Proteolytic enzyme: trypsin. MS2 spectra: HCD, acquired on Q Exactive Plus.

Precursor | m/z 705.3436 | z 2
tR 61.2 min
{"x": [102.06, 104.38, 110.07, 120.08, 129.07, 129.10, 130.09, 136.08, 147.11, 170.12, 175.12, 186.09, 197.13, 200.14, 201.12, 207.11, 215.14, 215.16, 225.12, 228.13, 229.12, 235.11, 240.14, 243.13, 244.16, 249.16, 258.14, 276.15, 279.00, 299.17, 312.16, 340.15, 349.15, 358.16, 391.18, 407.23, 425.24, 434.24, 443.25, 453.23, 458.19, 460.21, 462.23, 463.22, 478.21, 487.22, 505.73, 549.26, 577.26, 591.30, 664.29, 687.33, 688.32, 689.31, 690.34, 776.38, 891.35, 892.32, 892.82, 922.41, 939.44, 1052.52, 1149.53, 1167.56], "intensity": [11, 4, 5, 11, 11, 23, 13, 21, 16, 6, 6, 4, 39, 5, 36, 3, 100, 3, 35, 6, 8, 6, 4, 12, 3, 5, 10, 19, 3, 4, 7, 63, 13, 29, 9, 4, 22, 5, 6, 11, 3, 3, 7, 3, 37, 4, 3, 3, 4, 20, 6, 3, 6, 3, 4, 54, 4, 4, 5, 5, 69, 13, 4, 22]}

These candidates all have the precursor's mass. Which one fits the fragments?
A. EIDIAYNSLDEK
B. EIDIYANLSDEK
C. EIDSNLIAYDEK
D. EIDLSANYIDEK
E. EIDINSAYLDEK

Chosen: B (EIDIYANLSDEK). Matched ions (b and y): 9 for A, 11 for B, 7 for C, 8 for D and 8 for E.

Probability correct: 99%
Ions assigned:
- 215.14: a2
- 939.44: y8
- 340.15: b3-H2O
- 776.38: y7
- 478.21: y4
- 201.12: int(LS)
- 225.12: b2-H2O
- 358.16: b3
- 129.10: y1-H2O
- 1167.56: y10
- 136.08: imm Y
- 591.30: y5
- 276.15: y2
- 147.11: y1
- 1052.52: y9
- 130.09: y1-NH3
- 349.15: int(YAN)
- 243.13: b2
- 102.06: a1
- 453.23: b4-H2O
- 258.14: y2-H2O
- 391.18: y3
- 229.12: int(ID)
- 462.23: int(IYAN)
- 235.11: int(YA)
- 228.13: int(NL)
- 922.41: y8-NH3
- 200.14: int(NL-CO)
- 186.09: int(AN)
- 1149.53: y10-H2O
- 299.17: int(ANL)
- 687.33: b6-H2O
- 463.22: int(DIYA)
- 207.11: int(YA-CO)
- 460.21: y4-H2O